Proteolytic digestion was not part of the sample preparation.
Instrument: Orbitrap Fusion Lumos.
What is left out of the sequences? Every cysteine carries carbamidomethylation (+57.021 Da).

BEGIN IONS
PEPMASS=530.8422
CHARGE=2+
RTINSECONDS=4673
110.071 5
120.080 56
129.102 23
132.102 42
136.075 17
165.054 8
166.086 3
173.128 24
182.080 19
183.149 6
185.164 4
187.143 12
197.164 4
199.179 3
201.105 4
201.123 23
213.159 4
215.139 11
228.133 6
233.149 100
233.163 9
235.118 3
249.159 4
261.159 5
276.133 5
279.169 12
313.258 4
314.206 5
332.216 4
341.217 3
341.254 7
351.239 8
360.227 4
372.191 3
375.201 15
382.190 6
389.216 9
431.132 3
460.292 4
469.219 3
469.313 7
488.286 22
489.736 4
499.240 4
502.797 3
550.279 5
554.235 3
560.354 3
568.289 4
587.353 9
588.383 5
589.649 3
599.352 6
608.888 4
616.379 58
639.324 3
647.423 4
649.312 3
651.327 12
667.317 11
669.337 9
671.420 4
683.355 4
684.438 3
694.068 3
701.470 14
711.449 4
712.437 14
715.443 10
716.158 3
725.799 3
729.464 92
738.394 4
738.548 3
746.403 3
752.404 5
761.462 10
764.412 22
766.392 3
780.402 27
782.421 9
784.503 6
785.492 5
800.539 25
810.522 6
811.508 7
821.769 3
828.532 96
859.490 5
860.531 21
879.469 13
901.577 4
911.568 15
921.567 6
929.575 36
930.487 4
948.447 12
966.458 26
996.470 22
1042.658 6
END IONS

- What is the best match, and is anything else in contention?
  KIVQFIVTL
Probability: 99%

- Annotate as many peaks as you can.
  y1 (132.102) | y2 (233.149) | y3 (332.216) | b3 (341.254) | b4 (469.313) | b5 (616.379) | b6 (729.464) | b7 (828.532) | b8 (929.575) | y2-H2O (215.139) | y3-H2O (314.206) | b5-NH3 (599.352) | b6-H2O (711.449) | b6-NH3 (712.437) | b7-H2O (810.522) | b7-NH3 (811.508) | b8-H2O (911.568) | a3 (313.258) | a5 (588.383) | a6 (701.470) | a7 (800.539) | int. VT-CO (173.128) | int. IV-CO (185.164) | int. VT (201.123) | int. IV (213.159) | int. VQ (228.133) | int. FI-CO (233.163) | int. FI (261.159) | int. QF (276.133) | int. IVQ (341.217) | int. FIV (360.227) | int. VQF (375.201) | int. QFI (389.216) | int. IVQF (488.286) | imm F (120.080)